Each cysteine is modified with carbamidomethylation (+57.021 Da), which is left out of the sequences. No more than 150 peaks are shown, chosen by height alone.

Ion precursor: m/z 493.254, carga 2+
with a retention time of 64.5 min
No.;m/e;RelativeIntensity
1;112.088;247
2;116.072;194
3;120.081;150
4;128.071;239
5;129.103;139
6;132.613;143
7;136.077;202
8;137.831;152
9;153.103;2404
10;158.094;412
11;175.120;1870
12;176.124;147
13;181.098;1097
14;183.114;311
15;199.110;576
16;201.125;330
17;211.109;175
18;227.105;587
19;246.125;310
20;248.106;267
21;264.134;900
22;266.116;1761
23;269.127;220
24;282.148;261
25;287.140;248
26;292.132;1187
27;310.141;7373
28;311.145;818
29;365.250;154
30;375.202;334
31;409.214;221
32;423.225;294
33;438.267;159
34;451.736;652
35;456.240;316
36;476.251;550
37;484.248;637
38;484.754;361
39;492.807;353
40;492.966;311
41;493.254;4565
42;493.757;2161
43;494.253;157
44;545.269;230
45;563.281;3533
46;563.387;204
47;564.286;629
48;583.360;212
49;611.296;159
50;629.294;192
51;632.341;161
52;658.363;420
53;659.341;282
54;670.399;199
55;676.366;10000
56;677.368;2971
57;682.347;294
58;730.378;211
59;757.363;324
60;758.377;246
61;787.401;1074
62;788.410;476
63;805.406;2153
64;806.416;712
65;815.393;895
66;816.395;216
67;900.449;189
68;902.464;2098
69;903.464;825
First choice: TPQ[-17.0265]ITSAER (toss-up)
Measured neutral mass: 984.493 Da
Fragment annotation:
  175.120 y1 +R
  375.202 y3 +AE
  563.281 y5 +TS
  282.148 y5 2+
  676.366 y6 +I
  787.401 y7 +Q[-17.0265]
  199.110 b2 +TP
  310.141 b3 +Q[-17.0265]
  423.225 b4 +I
  611.296 b6 +TS
  682.347 b7 +A
  158.094 y1-NH3
  287.140 y2-NH3
  545.269 y5-H2O
  658.363 y6-H2O
  659.341 y6-NH3
  181.098 b2-H2O
  292.132 b3-H2O
  484.248 p-H2O 2+
  493.254 p 2+
  112.088 Imm-R-NH3
  176.124 y1 iso1
  311.145 b3 iso1
  484.754 p-H2O 2+ iso1
  493.757 p 2+ iso1
  564.286 y5 iso1
  677.368 y6 iso1
  788.410 y7 iso1

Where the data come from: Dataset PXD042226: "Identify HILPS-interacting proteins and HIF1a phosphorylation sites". Sample origin: Homo sapiens. Experimental condition: material: RNA pull-down eluate; treatment: bait: biotinylated antisense HILPS RNA (control). The peptides come from proteins digested with trypsin. Acquired on Q Exactive with HCD.